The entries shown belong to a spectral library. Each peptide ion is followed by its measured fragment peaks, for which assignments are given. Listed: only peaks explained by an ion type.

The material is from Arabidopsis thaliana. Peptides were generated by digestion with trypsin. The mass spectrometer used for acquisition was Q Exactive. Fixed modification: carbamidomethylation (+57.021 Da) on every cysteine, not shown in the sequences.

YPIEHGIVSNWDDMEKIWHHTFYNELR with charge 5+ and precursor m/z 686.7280
267.110 4 int. EH
288.203 42 y(2)
531.265 23 y(8)-H2O++
534.266 31 int. PIEHG
540.269 24 y(8)++
647.353 38 int. PIEHGI
694.353 31 y(5)
697.330 25 b(6)
758.380 4 y(11)++
810.410 15 b(7)
822.436 50 y(12)++
830.066 10 b(20)+++
841.416 67 y(6)
886.962 4 y(13)++
942.471 100 y(7)
952.475 15 y(14)++
1009.977 15 y(15)++
1061.514 8 y(8)-H2O
1067.505 23 y(16)++
1079.526 68 y(8)
1216.588 36 y(9)
1402.664 27 y(10)
Probability: 99%